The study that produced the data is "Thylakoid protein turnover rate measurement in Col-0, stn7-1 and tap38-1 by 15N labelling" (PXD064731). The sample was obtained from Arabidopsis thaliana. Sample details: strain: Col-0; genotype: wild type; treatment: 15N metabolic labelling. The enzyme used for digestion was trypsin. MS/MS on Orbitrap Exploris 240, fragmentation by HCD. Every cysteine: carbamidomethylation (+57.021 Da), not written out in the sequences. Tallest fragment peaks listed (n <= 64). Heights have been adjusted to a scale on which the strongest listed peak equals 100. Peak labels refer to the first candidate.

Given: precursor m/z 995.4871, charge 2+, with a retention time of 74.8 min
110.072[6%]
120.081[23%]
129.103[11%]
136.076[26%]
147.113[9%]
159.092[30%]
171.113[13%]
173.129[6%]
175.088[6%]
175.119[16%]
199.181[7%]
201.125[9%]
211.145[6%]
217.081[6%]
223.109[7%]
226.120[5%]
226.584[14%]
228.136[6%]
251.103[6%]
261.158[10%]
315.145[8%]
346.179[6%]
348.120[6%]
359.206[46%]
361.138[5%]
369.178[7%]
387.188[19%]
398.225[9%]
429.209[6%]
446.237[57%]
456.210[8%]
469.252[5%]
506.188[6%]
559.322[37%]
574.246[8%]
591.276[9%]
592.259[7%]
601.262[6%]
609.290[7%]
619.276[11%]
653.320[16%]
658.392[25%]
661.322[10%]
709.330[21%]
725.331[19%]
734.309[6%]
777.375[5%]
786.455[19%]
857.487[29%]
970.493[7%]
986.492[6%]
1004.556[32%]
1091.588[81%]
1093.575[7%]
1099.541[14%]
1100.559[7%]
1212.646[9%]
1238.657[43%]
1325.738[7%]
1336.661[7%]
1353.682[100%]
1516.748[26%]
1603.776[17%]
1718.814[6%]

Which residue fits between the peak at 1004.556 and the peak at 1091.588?
Here the gap is 87.032, a match for serine (S) with its residue mass of 87.032.

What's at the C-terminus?
The residue is arginine (R).

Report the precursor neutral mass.
In daltons, 1988.960, from (m/z − 1.00728) × 2.

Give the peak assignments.
y1	175.119
y3	359.206
y4	446.237
y5	559.322
y6	658.392
y7	786.455
y8	857.487
y9	1004.556
y10	1091.588
y11	1238.657
y12	1353.682
y13	1516.748
y14	1603.776
y15	1718.814
b2	171.113
b4	387.188
y4-NH3	429.209
y12-NH3	1336.661
b4-H2O	369.178
b5-H2O	456.210
b6-H2O	619.276
b7-H2O	734.309
int(LS-CO)	173.129
int(LS)	201.125
int(TD)	217.081
int(SY-CO)	223.109
int(QV)	228.136
int(SY)	251.103
int(GTDS)	361.138
imm(F)	120.081
imm(Y)	136.076

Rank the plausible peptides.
{"LGTDSYN(+0.98)FSFAQVLSPSR": "almost certain"}

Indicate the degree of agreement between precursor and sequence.
Compared with the calculated m/z (995.4813), the error amounts to +5.9 ppm.

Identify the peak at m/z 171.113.
mz=171.113; ion=b2; description=the first 2 residues (LG), charge 1+